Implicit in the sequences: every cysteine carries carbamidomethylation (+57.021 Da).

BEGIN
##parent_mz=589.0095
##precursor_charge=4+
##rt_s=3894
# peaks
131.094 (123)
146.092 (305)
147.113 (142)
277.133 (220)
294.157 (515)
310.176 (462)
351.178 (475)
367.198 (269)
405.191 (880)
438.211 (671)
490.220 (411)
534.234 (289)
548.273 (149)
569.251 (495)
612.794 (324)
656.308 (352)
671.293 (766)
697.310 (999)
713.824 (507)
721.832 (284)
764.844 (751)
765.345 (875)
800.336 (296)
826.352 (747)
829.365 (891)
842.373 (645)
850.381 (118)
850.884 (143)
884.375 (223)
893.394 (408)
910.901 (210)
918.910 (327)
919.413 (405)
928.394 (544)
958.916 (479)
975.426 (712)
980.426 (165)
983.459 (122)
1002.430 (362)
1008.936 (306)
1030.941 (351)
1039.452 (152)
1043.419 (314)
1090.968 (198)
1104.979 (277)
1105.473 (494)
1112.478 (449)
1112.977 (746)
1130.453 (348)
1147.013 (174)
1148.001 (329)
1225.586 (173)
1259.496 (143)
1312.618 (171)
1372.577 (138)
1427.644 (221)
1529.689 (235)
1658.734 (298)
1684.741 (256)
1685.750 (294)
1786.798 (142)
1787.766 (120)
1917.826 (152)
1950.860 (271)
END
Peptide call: QMQEHEQDSELREQMSGYK
Conf.: almost certain, 99%
Runners-up: nothing close
Modifications: none; Calculated mass: 2352.0111 Da; Mass error: -0.9 ppm; Explained intensity: 83%; Cleavages seen: 18 of 18; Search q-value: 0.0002; Protein: Serine/threonine-protein kinase TAO1 (Taok1, Q5F2E8); Position in protein: 450-468
Assignments:
- 147.113: y1
- 310.176: y2
- 367.198: y3
- 131.094: z1
- 294.157: z2
- 351.178: z3
- 438.211: z4
- 569.251: z5
- 697.310: z6
- 826.352: z7
- 548.273: z9²⁺
- 612.794: z10²⁺
- 656.308: z11²⁺
- 713.824: z12²⁺
- 842.373: z14²⁺
- 910.901: z15²⁺
- 975.426: z16²⁺
- 1039.452: z17²⁺
- 1104.979: z18²⁺
- 146.092: c1
- 277.133: c2
- 405.191: c3
- 534.234: c4
- 671.293: c5
- 800.336: c6
- 928.394: c7
- 1043.419: c8
- 1130.453: c9
- 1259.496: c10
- 1372.577: c11
- 764.844: c12²⁺
- 829.365: c13²⁺
- 893.394: c14²⁺
- 958.916: c15²⁺
- 1002.430: c16²⁺
- 1030.941: c17²⁺
- 1112.478: c18²⁺
- 983.459: z8+H
- 1225.586: z10+H
- 1312.618: z11+H
- 1427.644: z12+H
- 1684.741: z14+H
- 1950.860: z16+H
- 765.345: c12²⁺ 13C
- 1105.473: z18²⁺ 13C
- 1112.977: c18²⁺ 13C
- 1685.750: z14+H 13C

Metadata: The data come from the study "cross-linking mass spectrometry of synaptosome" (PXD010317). The sample under study is from Mus musculus. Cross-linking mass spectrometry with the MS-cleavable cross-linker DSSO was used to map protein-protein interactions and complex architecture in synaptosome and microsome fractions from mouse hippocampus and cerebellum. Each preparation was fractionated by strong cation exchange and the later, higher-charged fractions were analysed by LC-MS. Recorded for this sample: run type: fraction series; strain: C57BL/6; material: hippocampus; extract: synaptosome fraction; treatment: DSSO cross-linking; fraction: SCX fraction 18. Proteins were proteolysed with trypsin. The instrument was LTQ Orbitrap Elite, and the fragmentation method was ETD.